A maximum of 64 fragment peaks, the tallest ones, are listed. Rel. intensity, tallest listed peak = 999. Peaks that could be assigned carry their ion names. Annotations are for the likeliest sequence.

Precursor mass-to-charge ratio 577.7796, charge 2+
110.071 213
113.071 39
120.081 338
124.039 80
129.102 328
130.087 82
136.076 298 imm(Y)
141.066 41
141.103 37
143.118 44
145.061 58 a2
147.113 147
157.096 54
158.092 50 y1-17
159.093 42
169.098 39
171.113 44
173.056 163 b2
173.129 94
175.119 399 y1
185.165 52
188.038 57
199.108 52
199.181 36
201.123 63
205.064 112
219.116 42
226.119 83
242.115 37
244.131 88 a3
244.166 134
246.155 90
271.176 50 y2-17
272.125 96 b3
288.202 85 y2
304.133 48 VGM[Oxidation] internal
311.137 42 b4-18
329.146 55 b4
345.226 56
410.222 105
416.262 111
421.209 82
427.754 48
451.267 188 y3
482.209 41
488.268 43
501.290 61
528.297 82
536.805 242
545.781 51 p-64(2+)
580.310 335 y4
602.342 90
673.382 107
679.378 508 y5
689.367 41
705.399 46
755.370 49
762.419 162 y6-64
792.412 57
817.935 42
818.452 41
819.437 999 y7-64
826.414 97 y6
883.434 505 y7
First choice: DGVGM[Oxidation]VEYLR
How sure: 0.99
Mods: oxidation on M5
Calculated mass: 1153.5438 Da
Bonds covered: 8 of 9
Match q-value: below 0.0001
Protein match: Serine/arginine-rich splicing factor 9 (SRSF9, Q13242)
Location: 145-154
Species: Homo sapiens
Neutral mass: 1153.545 Da
Residues whose order the peaks leave open: D1-G2

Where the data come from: Sample origin: Homo sapiens. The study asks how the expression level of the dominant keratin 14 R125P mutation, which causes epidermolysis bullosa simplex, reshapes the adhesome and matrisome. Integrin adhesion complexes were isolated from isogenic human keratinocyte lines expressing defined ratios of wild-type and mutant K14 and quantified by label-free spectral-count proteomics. Recorded for this sample: material: integrin adhesion complexes from keratinocytes; time: 72 h culture; extract: DTBP-crosslinked integrin adhesion complex isolation, in-gel trypsin digestion. Digestion was done with trypsin. MS/MS acquired on Q Exactive HF.